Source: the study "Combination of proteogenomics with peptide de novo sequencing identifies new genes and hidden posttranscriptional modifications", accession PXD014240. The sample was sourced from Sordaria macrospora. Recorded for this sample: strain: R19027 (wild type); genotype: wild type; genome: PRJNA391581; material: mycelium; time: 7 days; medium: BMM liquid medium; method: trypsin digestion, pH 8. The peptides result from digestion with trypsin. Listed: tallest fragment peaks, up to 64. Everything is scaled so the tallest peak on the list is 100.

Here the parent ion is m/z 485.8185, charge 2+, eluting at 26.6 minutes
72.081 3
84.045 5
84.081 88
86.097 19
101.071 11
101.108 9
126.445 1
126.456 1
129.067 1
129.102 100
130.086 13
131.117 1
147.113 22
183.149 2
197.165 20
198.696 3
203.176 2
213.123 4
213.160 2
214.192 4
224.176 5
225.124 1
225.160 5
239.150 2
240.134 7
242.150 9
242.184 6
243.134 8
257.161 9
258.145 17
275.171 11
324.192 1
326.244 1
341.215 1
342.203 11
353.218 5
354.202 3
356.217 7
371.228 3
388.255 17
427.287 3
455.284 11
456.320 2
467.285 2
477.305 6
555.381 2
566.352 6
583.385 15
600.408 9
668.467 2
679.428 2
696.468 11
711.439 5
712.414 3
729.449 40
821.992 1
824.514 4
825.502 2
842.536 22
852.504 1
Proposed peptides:
* KIELVLQK	99%
PTMs: none
Elemental formula: C45H83N11O12
Calculated mass: 969.6223 Da
Precursor error: +0.2 ppm
Explained intensity: 91%
Cleavages seen: 6 of 7
Protein match: SGT1 protein (SMACR_03192, A0A8S9A196)
Protein's organism: Sordaria macrospora
Neutral mass: 969.622 Da
Stretches of unproven order: L4-V5
Fragment ions: 72.08 -> immonium V, 84.05 -> immonium E-H2O, 84.08 -> immonium K-NH3, 86.10 -> immonium L/I, 101.07 -> immonium Q, 101.11 -> a1, 129.10 -> y1-H2O, 130.09 -> y1-NH3, 147.11 -> y1, 213.16 -> LV internal, 214.19 -> a2, 224.18 -> b2-H2O, 225.12 -> IE-H2O internal, 225.16 -> b2-NH3, 242.15 -> LQ internal, 242.18 -> b2, 243.13 -> IE internal, 257.16 -> y2-H2O, 258.15 -> y2-NH3, 275.17 -> y2, 324.19 -> ELV-H2O internal, 326.24 -> LVL internal, 342.20 -> ELV internal, 353.22 -> b3-H2O, 354.20 -> b3-NH3, 356.22 -> IEL internal, 371.23 -> b3, 388.26 -> y3, 455.28 -> IELV internal, 467.29 -> b4-NH3, 477.31 -> precursor-NH3++, 566.35 -> b5-NH3, 583.39 -> b5, 600.41 -> y5, 668.47 -> a6, 679.43 -> b6-NH3, 696.47 -> b6, 711.44 -> y6-H2O, 712.41 -> y6-NH3, 729.45 -> y6, 824.51 -> b7, 825.50 -> y7-NH3, 842.54 -> y7